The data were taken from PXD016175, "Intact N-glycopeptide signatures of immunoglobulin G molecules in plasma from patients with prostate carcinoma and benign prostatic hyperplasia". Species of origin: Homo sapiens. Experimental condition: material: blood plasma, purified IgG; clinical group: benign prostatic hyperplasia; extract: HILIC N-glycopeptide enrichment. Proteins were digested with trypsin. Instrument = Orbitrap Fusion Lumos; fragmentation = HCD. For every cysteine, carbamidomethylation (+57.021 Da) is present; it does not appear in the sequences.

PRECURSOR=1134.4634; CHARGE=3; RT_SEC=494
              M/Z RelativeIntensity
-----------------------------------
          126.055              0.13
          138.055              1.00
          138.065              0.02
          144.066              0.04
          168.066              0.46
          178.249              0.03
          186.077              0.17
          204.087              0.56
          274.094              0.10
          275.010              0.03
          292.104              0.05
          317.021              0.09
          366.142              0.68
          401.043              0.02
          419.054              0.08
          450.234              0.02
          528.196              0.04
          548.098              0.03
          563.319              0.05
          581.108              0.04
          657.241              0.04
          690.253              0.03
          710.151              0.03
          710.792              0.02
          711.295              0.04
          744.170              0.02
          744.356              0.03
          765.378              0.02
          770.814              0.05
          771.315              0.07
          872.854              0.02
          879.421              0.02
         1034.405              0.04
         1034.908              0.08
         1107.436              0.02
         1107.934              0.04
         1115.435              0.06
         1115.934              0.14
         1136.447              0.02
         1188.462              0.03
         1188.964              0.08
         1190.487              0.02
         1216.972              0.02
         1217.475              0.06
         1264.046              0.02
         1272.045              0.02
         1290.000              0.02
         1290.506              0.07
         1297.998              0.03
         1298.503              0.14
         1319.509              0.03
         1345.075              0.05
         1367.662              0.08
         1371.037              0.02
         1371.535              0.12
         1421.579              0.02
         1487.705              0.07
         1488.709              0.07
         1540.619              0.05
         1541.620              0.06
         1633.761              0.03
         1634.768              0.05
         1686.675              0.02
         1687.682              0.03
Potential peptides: no confident match